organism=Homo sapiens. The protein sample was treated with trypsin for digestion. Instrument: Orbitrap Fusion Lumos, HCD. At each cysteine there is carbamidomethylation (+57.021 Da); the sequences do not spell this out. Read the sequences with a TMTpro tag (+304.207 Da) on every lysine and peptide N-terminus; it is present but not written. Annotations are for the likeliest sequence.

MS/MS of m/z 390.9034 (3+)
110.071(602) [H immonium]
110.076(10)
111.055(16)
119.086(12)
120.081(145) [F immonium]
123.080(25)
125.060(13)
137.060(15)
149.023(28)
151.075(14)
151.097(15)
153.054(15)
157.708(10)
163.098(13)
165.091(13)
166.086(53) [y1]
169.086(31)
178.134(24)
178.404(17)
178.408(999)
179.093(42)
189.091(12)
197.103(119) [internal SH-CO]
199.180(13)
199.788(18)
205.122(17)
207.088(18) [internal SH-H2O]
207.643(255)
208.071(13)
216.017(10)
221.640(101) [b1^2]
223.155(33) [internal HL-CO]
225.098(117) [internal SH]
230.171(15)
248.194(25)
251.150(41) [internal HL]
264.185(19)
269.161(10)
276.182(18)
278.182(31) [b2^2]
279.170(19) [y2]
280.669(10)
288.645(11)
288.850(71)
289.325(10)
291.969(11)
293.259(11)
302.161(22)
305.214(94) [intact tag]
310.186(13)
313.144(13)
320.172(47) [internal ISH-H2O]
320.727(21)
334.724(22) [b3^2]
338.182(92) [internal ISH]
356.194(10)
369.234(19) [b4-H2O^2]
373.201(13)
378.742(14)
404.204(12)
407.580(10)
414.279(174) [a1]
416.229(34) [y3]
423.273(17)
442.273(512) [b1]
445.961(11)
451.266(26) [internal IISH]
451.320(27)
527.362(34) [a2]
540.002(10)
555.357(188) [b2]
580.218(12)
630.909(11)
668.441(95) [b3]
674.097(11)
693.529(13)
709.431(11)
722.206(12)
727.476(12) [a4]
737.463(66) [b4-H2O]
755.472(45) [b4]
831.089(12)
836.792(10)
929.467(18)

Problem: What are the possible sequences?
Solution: HIISHLF (prob. 90%)

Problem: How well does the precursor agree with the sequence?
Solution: The calculated m/z equals 390.9033; accordingly, the error equals +0.2 ppm.